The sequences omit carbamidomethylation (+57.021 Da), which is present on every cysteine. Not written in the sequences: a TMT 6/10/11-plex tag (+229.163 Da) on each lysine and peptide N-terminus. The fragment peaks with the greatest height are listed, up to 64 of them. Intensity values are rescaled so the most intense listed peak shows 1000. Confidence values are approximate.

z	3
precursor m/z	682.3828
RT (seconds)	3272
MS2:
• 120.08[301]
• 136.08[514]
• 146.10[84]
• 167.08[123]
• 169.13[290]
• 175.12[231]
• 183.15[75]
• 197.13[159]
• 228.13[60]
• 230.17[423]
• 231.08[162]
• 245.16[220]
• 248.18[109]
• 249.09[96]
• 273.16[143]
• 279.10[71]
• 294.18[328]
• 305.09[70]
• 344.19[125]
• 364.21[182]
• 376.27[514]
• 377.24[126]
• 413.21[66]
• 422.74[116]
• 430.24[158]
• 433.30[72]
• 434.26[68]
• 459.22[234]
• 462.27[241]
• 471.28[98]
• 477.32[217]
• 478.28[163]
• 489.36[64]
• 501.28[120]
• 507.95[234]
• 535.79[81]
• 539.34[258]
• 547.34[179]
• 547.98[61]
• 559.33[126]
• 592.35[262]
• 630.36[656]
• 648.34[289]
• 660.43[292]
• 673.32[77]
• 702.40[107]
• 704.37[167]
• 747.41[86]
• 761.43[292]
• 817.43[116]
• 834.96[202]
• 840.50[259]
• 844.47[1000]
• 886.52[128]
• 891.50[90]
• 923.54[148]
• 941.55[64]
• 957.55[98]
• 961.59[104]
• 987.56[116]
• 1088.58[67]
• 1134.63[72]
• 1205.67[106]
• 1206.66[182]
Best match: VTEAPLTM[+15.9949]LPVFAPSAR
Estimated probability: 0.99
Molecular formula: C90[13C]4H154N21[15N]O26S
Error: +1.7 ppm
Bond coverage: 11 of 16
Residues whose order the peaks leave open: V1-E3, P5-L6, P14-A16
Assignments: 844.47 [y8] | 630.36 [b4] | 230.17 [intact tag] | 120.08 [imm. F] | 648.34 [y6] | 840.50 [b6] | 459.22 [PLTM[+15.9949] internal] | 175.12 [y1] | 430.24 [y4] | 923.54 [b7-18] | 559.33 [b3] | 344.19 [PVF internal] | 501.28 [y5] | 422.74 [y8(2+)] | 957.55 [y9] | 747.41 [y7] | 1088.58 [b8] | 413.21 [y4-17] | 941.55 [b7]
Probably mixed in: FGLIPEFVGR (2+, m/z 682.40): 434.26 [b2] | 478.28 [y4] | 547.34 [b3] | 660.43 [b4] | 704.37 [y6] | 886.52 [b6] | 987.56 [y9]

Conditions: Material from Oceanidesulfovibrio marinus was analysed. The sample: run type: fraction series; strain: CS1; material: cells. Enzyme: trypsin. Precursors were fragmented using HCD; instrument: Q Exactive Plus.